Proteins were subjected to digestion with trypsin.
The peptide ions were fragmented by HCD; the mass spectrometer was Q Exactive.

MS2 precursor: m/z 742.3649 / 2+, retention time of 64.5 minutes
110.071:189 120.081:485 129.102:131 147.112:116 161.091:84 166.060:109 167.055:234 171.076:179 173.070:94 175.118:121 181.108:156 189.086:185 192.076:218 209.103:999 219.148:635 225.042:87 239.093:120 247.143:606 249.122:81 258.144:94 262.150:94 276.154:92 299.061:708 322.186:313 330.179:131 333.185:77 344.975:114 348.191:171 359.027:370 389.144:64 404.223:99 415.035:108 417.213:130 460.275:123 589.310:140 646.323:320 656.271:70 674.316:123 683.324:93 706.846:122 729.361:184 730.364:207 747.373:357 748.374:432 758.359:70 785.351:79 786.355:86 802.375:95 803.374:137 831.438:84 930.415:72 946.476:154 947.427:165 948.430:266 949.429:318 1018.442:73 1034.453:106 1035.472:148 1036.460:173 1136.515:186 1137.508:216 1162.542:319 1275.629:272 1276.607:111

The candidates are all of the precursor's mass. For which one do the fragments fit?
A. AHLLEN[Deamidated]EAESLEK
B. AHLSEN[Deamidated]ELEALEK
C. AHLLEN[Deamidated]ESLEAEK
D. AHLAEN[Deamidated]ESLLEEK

B
Match counts for b and y ions: 7 for A, 11 for B, 8 for C and 7 for D.

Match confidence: confident, 98%
Assigned peaks:
  110.071 immonium H
  129.102 y1-H2O
  147.112 y1
  181.108 a2
  209.103 b2
  258.144 y2-H2O
  276.154 y2
  322.186 b3
  460.275 y4
  589.310 y5
  706.846 y12 2+
  831.438 y7
  946.476 y8
  1162.542 y10
  1275.629 y11